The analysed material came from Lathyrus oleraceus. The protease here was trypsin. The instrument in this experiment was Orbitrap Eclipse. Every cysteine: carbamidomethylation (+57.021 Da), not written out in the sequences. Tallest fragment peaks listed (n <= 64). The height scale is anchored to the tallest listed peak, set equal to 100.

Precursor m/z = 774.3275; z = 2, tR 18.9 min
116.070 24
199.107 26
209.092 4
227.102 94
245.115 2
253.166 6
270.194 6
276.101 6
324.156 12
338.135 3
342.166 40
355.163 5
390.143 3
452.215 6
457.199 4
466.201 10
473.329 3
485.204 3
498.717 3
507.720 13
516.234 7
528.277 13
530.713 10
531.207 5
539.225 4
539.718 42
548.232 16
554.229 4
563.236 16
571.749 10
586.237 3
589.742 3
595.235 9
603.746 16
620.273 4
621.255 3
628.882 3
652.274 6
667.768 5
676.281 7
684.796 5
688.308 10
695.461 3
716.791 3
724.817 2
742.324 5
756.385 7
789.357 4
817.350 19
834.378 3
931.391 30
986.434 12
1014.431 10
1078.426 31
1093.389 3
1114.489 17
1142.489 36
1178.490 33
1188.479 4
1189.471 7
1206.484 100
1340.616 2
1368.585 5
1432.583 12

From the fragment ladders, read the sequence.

The neutral mass is 1546.640 Da for the 2+ precursor at m/z 774.3275.

y series, read from the C-terminus, starting from water plus a proton (19.018):
y1 116.070: +97.052 = P
y2 245.115: +129.045 = E
y3 342.166: +97.051 = P
Gap between the last y ion and the whole peptide (MH+): 1205.48 = a gap, left open

b ions, from the N-terminus, starting at a proton (1.007):
b2 270.194: +269.187 = perhaps L/I + R (order unknown)
b4 528.277: +258.083 = tentatively E + E
b5 688.308: +160.031 = C(+57.02)
b6 817.350: +129.042 = E
b7 931.391: +114.041 = N
b8 1078.426: +147.035 = M(+15.99)
b9 1206.484: +128.058 = Q
b11 1432.583: +226.099 = perhaps E + P (order unknown)
(MH+ - H2O) less the final b ion: 97.05 = P

These singly charged ions give only part of the sequence: [269.187 Da][258.083 Da]CENM(+15.99)QPEP.

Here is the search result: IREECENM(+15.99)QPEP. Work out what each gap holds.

269.187: IR, 269.185 by calculation
258.083: EE, 258.085 by calculation
Its calculated mass is 1546.639 Da, and the precursor gives 1546.640.

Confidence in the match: near certain
Ions assigned: y1 at 116.070 | y2 at 245.115 | y3 at 342.166 | b2 at 270.194 | b4 at 528.277 | b5 at 688.308 | b6 at 817.350 | b7 at 931.391 | b7++ at 466.201 | b8 at 1078.426 | b8++ at 539.718 | b9 at 1206.484 | b9++ at 603.746 | b10++ at 652.274 | b11 at 1432.583 | b11++ at 716.791 | y2-H2O at 227.102 | y3-H2O at 324.156 | y4-H2O at 452.215 | b2-NH3 at 253.166 | b7-H2O++ at 457.199 | b8-CH4SO at 1014.431 | b8-H2O++ at 530.713 | b8-NH3++ at 531.207 | b9-CH4SO at 1142.489 | b9-H2O at 1188.479 | b9-NH3 at 1189.471 | b9-NH3++ at 595.235 | b11-CH4SO at 1368.585 | a6 at 789.357 | a9 at 1178.490 | precursor-CH4SO++ at 742.324 | internal M(+15.99)Q at 276.101 | internal QPE at 355.163 | internal NM(+15.99)Q at 390.143